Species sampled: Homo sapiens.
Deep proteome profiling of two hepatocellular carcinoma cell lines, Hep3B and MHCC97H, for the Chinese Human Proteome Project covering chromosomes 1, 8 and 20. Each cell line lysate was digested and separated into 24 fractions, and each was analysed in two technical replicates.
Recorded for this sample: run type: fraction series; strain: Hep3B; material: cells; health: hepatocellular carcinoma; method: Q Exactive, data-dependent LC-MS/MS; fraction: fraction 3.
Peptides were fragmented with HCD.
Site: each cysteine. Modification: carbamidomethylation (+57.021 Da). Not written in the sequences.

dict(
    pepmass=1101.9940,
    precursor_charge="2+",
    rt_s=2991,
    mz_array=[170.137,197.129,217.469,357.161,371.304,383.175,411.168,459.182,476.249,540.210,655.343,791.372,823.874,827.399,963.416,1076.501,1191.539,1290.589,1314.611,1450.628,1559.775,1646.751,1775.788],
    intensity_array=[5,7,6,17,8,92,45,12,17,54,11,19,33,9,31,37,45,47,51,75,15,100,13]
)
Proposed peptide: CPGIEPVCVDLGDWEATER
Est. probability: 0.99
PTMs: only the fixed ones
Formula: C93H143N25O33S2
Precursor error: +0.6 ppm
Bonds covered: 9 of 18
Measured neutral mass: 2201.973 Da
Order not shown by the fragments: C1-I4, P6-V7, G12-D13, W14-E15, A16-R19
Ion assignments: [(197.129, "PV internal"), (357.161, "PVC internal"), (476.249, "y4+"), (791.372, "y6+"), (823.874, "y14++"), (963.416, "y8+"), (1076.501, "y9+"), (1191.539, "y10+"), (1290.589, "y11+"), (1450.628, "y12+"), (1646.751, "y14+"), (1775.788, "y15+")]